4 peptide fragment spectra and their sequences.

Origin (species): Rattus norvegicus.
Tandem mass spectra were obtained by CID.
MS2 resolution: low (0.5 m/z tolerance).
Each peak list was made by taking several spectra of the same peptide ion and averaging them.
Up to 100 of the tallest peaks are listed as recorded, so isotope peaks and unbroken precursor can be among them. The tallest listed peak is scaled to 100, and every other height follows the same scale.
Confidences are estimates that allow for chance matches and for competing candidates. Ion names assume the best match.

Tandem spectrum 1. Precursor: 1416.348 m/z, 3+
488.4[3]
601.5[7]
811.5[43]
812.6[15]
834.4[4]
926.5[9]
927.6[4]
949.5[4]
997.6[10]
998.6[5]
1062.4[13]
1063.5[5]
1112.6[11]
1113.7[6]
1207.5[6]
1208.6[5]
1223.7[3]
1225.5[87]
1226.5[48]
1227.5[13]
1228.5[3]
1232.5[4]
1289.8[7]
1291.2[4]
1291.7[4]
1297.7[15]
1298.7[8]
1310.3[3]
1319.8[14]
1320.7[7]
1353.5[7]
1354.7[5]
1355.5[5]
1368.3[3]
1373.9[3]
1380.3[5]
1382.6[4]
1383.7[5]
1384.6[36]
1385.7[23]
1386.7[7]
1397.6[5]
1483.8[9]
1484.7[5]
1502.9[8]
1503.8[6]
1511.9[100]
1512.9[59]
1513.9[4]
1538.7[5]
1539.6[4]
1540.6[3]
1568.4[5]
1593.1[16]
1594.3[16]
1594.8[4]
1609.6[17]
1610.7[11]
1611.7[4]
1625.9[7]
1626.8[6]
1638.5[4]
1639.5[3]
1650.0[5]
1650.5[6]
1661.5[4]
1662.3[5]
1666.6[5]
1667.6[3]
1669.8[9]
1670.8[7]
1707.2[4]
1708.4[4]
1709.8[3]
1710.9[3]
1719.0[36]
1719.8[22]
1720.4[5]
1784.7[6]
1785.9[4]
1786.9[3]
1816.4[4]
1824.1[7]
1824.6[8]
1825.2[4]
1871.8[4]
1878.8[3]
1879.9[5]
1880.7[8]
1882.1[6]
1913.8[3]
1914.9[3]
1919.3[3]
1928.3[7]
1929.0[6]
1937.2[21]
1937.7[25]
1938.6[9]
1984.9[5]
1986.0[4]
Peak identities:
1511.9 y29²⁺
1225.5 b10
1226.5 b10 13C
811.5 y7
1384.6 y13
1719.0 b32²⁺
1385.7 y13 13C
1937.2 b36²⁺
1609.6 b14
1593.1 y30²⁺
812.6 y7 13C
1297.7 y12
1319.8 y25²⁺
1062.4 b9
1112.6 y10
1610.7 b14 13C
997.6 y9
1483.8 y14
1669.8 y15
926.5 y8
1880.7 b35²⁺
1298.7 y12 13C
1502.9 y29-H2O²⁺
601.5 y5
1670.8 y15 13C
1625.9 b30²⁺
1113.7 y10 13C
1207.5 b10-H2O
1484.7 y14 13C
1984.9 y18
1568.4 b29²⁺
998.6 y9 13C
1650.0 y31²⁺
1063.5 b9 13C
1208.6 b10-H2O 13C
1538.7 b13
1707.2 y32²⁺
1986.0 y18 13C
1539.6 b13 13C
1382.6 b25²⁺
834.4 b7
1291.2 y24²⁺
949.5 b8
927.6 y8 13C
1878.8 b17
488.4 y4
Best match: KSDLFQDDLYPDTAGPDAALEAEDWVSGQDADPILISLR
Estimated confidence: high
Theoretical neutral mass: 4246.0230 Da
Cleavages seen: 20 of 38
Taxon: Rattus norvegicus

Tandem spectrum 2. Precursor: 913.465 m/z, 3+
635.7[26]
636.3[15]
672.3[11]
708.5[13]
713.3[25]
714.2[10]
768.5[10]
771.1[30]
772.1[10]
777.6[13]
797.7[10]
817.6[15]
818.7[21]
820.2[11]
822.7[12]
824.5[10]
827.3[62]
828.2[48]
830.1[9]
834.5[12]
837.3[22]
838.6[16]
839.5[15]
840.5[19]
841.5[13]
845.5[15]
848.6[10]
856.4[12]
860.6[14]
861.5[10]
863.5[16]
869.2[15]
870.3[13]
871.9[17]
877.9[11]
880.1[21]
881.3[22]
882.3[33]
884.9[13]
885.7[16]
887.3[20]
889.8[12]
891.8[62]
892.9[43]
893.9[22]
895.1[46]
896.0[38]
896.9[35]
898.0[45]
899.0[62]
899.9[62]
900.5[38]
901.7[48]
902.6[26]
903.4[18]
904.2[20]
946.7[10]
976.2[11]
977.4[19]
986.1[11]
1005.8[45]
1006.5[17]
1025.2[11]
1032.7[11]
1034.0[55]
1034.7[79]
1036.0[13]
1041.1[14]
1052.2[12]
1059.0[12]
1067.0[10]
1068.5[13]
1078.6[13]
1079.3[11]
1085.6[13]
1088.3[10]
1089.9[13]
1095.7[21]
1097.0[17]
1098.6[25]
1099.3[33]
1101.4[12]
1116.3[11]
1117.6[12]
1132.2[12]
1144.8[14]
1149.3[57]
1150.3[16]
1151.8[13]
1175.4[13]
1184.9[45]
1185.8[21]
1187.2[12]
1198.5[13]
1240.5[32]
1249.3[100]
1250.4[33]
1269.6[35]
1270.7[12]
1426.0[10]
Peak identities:
1249.3 y23²⁺
827.3 y15²⁺
1149.3 y21²⁺
1034.0 y19²⁺
1184.9 y22²⁺
1005.8 y18²⁺
1269.6 y11
771.1 y14²⁺
713.3 y13²⁺
840.5 b16²⁺
1198.5 b11
1085.6 b10
1270.7 y11 13C
672.3 b6
Best match: LQEATEGGIWIDGVPITDM[Oxidation]GLHTLR
Estimated confidence: high
Theoretical neutral mass: 2737.3745 Da
Cleavages seen: 10 of 24
Taxon: Rattus norvegicus

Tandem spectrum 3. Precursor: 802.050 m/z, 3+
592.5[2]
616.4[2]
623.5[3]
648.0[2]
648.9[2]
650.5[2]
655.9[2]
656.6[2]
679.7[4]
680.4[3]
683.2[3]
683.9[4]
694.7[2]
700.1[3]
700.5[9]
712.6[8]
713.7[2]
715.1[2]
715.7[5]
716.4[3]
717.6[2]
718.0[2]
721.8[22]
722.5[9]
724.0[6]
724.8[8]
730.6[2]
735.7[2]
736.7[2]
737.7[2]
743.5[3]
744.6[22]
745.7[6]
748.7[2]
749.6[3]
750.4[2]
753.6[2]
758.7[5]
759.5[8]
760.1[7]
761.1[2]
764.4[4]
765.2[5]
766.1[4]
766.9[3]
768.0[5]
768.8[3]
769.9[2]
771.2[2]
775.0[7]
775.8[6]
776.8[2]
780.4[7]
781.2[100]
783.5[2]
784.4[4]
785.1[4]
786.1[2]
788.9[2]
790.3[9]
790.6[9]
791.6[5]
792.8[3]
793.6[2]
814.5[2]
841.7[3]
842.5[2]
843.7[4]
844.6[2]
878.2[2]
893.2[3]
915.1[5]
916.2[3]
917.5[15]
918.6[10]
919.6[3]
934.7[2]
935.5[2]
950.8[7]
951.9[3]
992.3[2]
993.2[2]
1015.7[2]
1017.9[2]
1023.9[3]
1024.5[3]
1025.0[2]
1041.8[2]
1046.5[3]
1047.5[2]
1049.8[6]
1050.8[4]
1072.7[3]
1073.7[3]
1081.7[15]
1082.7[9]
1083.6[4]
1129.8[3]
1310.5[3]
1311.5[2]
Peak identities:
744.6 b12²⁺
917.5 y8
1081.7 y18²⁺
918.6 y8 13C
1046.5 y9
749.6 y6
1047.5 y9 13C
Best match: IEDM[Oxidation]AM[Oxidation]M[Oxidation]THLHEPAVLYNLK
Estimated confidence: high
Theoretical neutral mass: 2403.1273 Da
Cleavages seen: 4 of 19
Taxon: Rattus norvegicus

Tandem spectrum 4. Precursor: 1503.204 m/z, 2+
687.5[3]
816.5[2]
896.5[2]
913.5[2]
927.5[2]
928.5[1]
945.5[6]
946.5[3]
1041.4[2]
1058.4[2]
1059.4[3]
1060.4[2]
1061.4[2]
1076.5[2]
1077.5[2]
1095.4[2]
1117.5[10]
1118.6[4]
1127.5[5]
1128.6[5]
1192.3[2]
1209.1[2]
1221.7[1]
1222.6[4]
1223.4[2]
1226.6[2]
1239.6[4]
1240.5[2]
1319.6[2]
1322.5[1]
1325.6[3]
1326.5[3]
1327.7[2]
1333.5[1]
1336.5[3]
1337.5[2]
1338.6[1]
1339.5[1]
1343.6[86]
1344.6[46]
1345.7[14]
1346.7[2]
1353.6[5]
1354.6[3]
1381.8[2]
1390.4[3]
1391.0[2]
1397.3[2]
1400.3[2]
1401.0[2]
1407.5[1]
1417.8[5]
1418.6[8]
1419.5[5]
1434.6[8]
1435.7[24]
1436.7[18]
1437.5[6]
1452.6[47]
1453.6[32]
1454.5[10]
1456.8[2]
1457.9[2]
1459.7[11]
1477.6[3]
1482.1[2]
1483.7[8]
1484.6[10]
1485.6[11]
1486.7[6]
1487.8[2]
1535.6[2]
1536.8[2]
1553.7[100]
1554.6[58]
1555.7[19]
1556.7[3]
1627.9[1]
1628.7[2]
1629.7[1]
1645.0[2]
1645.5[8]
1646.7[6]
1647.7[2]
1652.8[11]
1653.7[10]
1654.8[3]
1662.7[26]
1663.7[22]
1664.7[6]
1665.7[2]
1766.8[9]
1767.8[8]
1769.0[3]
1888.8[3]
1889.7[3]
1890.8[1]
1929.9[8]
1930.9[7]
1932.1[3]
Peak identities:
1553.7 y14
1343.6 y12
1554.6 y14 13C
1452.6 b12
1344.6 y12 13C
1453.6 b12 13C
1662.7 b14
1435.7 b12-NH3
1663.7 b14 13C
1436.7 b12-NH3 13C
1652.8 y15
1653.7 y15 13C
1117.5 y10
1766.8 y16
1929.9 y17
1767.8 y16 13C
1434.6 b12-H2O
1930.9 y17 13C
945.5 y8
1353.6 b11
1118.6 y10 13C
1239.6 b10
1222.6 b10-NH3
1336.5 b11-NH3
1889.7 b16 13C
1888.8 b16
687.5 y6
1354.6 b11 13C
946.5 y8 13C
1059.4 b9-NH3
1240.5 b10 13C
1076.5 b9
1223.4 b10-NH3 13C
1337.5 b11-NH3 13C
927.5 y8-H2O
1077.5 b9 13C
Best match: LLNQEEGEYYNVPIPEGDEEGNVELR
Estimated confidence: high
Theoretical neutral mass: 3004.3938 Da
Cleavages seen: 8 of 25
Taxon: Rattus norvegicus